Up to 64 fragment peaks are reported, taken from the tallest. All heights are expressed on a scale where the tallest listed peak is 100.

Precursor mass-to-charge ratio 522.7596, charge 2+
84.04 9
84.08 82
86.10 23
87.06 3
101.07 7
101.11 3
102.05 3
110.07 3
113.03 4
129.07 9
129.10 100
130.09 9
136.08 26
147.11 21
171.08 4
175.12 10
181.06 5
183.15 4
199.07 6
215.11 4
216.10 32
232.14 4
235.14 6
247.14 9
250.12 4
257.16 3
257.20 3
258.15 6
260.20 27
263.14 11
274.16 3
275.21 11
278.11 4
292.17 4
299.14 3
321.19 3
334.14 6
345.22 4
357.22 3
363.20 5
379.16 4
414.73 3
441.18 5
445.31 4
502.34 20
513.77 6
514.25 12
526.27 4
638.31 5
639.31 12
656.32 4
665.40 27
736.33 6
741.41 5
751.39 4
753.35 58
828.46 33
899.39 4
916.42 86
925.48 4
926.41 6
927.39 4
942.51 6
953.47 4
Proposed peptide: no peptide assigned
Observed mass: 1043.505 Da

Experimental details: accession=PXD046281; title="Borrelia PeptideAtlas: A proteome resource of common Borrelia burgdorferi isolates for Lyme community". The origin of the sample is Borreliella burgdorferi. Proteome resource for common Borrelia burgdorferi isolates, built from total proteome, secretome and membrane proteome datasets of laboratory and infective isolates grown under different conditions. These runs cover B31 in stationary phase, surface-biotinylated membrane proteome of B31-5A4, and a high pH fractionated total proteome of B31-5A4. Sample details: run type: fraction series; strain: B31-5A4; extract: total proteome, high pH reversed-phase fractionation; fraction: fraction 3.